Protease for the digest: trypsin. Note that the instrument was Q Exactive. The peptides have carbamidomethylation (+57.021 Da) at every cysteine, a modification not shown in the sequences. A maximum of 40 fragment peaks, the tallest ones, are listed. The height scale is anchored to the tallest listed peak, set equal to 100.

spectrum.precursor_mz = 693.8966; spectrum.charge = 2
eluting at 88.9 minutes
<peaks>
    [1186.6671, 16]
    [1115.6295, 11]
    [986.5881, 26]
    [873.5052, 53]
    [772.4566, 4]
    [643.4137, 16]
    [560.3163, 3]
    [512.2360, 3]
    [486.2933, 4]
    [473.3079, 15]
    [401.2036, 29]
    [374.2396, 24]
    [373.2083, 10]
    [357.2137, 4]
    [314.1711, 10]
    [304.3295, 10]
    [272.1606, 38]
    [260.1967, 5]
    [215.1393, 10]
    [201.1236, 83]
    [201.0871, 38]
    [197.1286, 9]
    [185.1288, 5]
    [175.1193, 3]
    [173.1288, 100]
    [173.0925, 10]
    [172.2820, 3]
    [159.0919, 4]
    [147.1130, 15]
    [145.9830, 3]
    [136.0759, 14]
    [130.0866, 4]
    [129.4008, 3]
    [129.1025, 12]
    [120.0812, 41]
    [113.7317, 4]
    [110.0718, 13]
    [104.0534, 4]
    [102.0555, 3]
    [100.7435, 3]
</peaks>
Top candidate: SLAEITEGLVNLK
Confidence: high
Other candidates: n/a
Calculated monoisotopic mass: 1385.7766 Da
Matched intensity: 82%
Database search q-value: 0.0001
Measured neutral mass: 1385.779 Da
Order not shown by the fragments: S1-L2, G8-L9
Fragment ions: 102.0555 imm(E), 129.1025 y1-H2O+, 130.0866 y1-NH3+, 147.1130 y1+, 173.0925 int AE-CO, 173.1288 a2+, 185.1288 int LA, 197.1286 int IT-H2O, 201.0871 int AE, 201.1236 b2+, 215.1393 int IT, 260.1967 y2+, 272.1606 b3+, 314.1711 int LAE, 357.2137 y3-NH3+, 373.2083 a4+, 374.2396 y3+, 401.2036 b4+, 473.3079 y4+, 643.4137 y6+, 772.4566 y7+, 873.5052 y8+, 986.5881 y9+, 1115.6295 y10+, 1186.6671 y11+